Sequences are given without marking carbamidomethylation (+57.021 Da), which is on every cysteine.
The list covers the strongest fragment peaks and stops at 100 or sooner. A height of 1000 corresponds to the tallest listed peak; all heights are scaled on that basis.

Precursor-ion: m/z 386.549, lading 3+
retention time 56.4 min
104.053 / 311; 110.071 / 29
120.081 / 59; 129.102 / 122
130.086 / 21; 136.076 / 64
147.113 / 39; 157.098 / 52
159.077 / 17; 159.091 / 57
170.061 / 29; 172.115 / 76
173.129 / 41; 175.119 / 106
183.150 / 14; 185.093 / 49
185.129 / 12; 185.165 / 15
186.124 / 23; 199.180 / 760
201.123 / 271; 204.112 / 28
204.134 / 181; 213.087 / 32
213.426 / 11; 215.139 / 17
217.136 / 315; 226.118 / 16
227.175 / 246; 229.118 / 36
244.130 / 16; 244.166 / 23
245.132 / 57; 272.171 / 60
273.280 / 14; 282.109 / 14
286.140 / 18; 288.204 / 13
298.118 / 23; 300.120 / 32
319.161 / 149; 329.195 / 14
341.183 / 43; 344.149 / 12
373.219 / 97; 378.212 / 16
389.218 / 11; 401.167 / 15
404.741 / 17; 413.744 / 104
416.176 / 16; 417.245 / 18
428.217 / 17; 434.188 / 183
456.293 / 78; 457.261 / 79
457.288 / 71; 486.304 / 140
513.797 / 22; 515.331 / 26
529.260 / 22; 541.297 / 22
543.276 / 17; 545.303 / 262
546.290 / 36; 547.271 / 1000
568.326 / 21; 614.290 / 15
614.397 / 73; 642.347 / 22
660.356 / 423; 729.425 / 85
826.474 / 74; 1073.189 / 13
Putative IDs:
#1 MLSPDKLTPR (very high)
Modified residues: none | Calculated mass: 1156.6274 Da | Explained intensity: 25% | Precursor neutral mass: 1156.625 Da | Order not shown by the fragments: none
Peak assignments:
104.053	Imm-M
175.119	y1
217.136	a2
245.132	b2
272.171	y2
282.109	int SPD-H2O
300.120	int SPD
341.183	int PDK
373.219	y3
404.741	y7-H2O²⁺
413.744	y7²⁺
457.261	y8²⁺
486.304	y4
513.797	y9²⁺
614.397	y5
729.425	y6
826.474	y7

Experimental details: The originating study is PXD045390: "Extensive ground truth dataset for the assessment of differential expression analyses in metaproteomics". Enzyme: trypsin. MS/MS on Orbitrap Exploris 480, fragmentation by HCD.